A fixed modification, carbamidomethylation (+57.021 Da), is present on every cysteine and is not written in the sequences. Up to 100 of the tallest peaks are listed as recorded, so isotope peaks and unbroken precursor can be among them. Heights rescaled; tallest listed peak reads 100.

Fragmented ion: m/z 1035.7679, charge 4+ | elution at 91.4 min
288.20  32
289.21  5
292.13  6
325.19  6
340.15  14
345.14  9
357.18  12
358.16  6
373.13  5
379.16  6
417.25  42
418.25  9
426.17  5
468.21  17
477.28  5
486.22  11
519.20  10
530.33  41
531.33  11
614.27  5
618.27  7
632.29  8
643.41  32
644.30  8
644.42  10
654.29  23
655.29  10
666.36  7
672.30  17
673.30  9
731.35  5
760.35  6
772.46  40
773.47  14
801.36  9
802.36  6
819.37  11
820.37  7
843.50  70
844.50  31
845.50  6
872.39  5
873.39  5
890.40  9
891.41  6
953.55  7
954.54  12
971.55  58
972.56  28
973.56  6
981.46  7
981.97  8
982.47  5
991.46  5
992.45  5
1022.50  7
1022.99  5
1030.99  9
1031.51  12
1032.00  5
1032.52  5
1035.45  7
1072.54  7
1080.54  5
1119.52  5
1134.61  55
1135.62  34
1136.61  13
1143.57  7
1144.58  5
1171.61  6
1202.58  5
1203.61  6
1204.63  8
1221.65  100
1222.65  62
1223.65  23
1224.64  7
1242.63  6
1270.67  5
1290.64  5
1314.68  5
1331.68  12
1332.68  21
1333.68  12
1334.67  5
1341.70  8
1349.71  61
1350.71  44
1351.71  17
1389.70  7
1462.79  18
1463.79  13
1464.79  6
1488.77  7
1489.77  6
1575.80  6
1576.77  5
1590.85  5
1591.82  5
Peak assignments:
288.20 → y2+
417.25 → y3+
530.33 → y4+
643.41 → y5+
772.46 → y6+
843.50 → y7+
971.55 → y8+
1134.61 → y9+
1221.65 → y10+
1349.71 → y11+
1462.79 → y12+
1590.85 → y13+
358.16 → b3+
486.22 → b4+
672.30 → b5+
819.37 → b6+
890.40 → b7+
991.46 → b8+
1119.52 → b9+
981.46 → b16++
1030.99 → b17++
1080.54 → b18++
953.55 → y8-H2O+
477.28 → y8-H2O++
1332.68 → y11-NH3+
666.36 → y11-H2O++
340.15 → b3-H2O+
468.21 → b4-H2O+
654.29 → b5-H2O+
801.36 → b6-H2O+
872.39 → b7-H2O+
1202.58 → b21-NH3++
644.30 → a5+
1031.51 → precursor-NH3++++
292.13 → internal-YQ
345.14 → internal-SEQ
357.18 → internal-VEQ
379.16 → internal-QSY
289.21 → y2+ isotope
418.25 → y3+ isotope
531.33 → y4+ isotope
644.42 → y5+ isotope
655.29 → b5-H2O+ isotope
673.30 → b5+ isotope
773.47 → y6+ isotope
802.36 → b6-H2O+ isotope
820.37 → b6+ isotope
844.50 → y7+ isotope
873.39 → b7-H2O+ isotope
891.41 → b7+ isotope
972.56 → y8+ isotope
973.56 → y8+ 2nd isotope
981.97 → b16++ isotope
982.47 → b16++ 2nd isotope
992.45 → b8+ isotope
1135.62 → y9+ isotope
1222.65 → y10+ isotope
1223.65 → y10+ 2nd isotope
1333.68 → y11-NH3+ isotope
1350.71 → y11+ isotope
1351.71 → y11+ 2nd isotope
1463.79 → y12+ isotope
1464.79 → y12+ 2nd isotope
Suggested sequence: EVEQWFATQTEELNKQVVSSSEQLQSYQAEIIELR (prob. 99%)
PTMs: none; Error: +2.2 ppm; Intensity explained: 83%; Bond coverage: 22 of 34; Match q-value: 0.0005; Observed mass: 4139.042 Da; Order not fixed by the main ion series: E1-E3, T10-Q16, S19-E22, L34-R35

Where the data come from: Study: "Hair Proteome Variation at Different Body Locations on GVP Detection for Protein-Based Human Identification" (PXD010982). Sampled organism(s): Homo sapiens. The sample: material: hair. Enzymatic digestion was performed using trypsin. Fragmentation was carried out by HCD, with Q Exactive as the instrument.